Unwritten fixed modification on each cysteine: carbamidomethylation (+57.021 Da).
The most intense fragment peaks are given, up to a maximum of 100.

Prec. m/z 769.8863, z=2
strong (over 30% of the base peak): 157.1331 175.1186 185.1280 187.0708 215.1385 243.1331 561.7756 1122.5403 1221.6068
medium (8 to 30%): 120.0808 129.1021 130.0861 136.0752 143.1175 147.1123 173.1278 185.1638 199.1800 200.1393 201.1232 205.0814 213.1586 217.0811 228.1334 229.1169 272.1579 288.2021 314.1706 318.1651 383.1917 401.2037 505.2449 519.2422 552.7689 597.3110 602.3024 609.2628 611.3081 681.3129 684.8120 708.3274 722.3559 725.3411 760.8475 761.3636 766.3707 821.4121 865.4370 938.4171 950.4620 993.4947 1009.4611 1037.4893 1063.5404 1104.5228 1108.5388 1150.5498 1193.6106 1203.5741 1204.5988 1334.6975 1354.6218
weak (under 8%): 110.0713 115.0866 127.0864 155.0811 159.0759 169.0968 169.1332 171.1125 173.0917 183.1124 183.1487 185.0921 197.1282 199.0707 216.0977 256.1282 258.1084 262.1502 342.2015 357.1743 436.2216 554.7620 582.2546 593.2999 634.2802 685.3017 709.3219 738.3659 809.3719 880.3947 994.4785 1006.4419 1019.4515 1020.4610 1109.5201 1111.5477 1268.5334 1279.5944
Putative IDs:
  LASELDHVQEVLEG (near certain)
Explained intensity: 55%
Bond coverage: 9 of 13
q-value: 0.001
Neutral mass: 1537.758 Da
Residues whose order the peaks leave open: L1-A2, L5-H7, E13-G14
Fragment annotation: immonium H 110.0713, a2 157.1331, internal-AS 159.0759, b2 185.1280, internal-VL-CO 185.1638, y2-H2O 187.0708, internal-SE-H2O 199.0707, internal-VQ-CO 200.1393, internal-LD-CO 201.1232, y2 205.0814, internal-VL 213.1586, internal-EL-CO 215.1385, internal-SE 217.0811, internal-VQ 228.1334, internal-LD 229.1169, internal-EL 243.1331, internal-QE 258.1084, b3 272.1579, y3 318.1651, internal-EVL 342.2015, internal-VQE 357.1743, b4-H2O 383.1917, b4 401.2037, b10-H2O^2+ 552.7689, b10^2+ 561.7756, b11-H2O^2+ 602.3024, b11^2+ 611.3081, b7 766.3707, b8 865.4370, b9 993.4947, b10-H2O 1104.5228, b10 1122.5403, a11 1193.6106, b11 1221.6068, b12 1334.6975

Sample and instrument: The sample was obtained from Homo sapiens. Digested with trypsin. MS2 spectra: HCD, acquired on Q Exactive.